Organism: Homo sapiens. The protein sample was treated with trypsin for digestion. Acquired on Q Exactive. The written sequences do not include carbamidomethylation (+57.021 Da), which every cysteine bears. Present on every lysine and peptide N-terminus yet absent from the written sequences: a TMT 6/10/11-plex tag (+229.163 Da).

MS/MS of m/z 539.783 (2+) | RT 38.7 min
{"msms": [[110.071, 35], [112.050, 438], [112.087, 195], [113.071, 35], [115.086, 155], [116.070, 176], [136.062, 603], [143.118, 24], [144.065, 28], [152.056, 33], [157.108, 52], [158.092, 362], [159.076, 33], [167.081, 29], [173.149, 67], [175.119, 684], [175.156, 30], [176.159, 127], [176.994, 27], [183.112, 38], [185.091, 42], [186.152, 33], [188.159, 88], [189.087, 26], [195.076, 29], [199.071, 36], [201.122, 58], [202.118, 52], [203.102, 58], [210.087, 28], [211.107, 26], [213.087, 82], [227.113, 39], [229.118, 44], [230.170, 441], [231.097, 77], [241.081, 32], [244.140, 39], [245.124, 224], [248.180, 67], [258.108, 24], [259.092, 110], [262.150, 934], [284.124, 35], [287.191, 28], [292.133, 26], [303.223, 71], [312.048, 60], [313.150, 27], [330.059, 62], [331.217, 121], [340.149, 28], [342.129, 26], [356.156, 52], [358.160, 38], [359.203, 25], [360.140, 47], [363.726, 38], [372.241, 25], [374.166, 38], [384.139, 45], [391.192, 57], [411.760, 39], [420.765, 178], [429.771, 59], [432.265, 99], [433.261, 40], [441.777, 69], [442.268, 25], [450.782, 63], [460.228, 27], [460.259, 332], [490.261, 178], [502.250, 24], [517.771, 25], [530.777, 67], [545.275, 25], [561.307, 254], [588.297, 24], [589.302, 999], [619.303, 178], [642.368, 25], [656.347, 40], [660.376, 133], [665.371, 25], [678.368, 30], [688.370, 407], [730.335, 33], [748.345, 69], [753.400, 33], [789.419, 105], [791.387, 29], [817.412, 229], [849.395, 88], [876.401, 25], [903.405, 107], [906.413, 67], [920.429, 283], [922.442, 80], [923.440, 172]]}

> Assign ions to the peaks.
175.119 (y1 +R), 262.150 (y2 +S), 391.192 (y3 +E), 490.261 (y4 +V), 619.303 (y5 +E), 748.345 (y6 +E), 331.217 (b1 +T), 460.259 (b2 +E), 589.302 (b3 +E), 688.370 (b4 +V), 817.412 (b5 +E), 157.108 (y1-H2O), 158.092 (y1-NH3), 244.140 (y2-H2O), 245.124 (y2-NH3), 374.166 (y3-NH3), 730.335 (y6-H2O), 303.223 (a1), 432.265 (a2), 561.307 (a3), 660.376 (a4), 789.419 (a5), 530.777 (precursor-H2O^2+), 201.122 (EV-CO internal), 211.107 (EV-H2O internal), 229.118 (EV internal), 231.097 (EE-CO internal), 241.081 (EE-H2O internal), 259.092 (EE internal), 340.149 (EEV-H2O internal), 358.160 (EEV internal), 112.087 (Imm-R-NH3), 230.170 (tag ion)

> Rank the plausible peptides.
TEEVESR [99%]

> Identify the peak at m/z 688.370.
m/z 688.370 is labelled b4, which refers to the first 4 residues (TEEV), charge 1+.

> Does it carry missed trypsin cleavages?
None.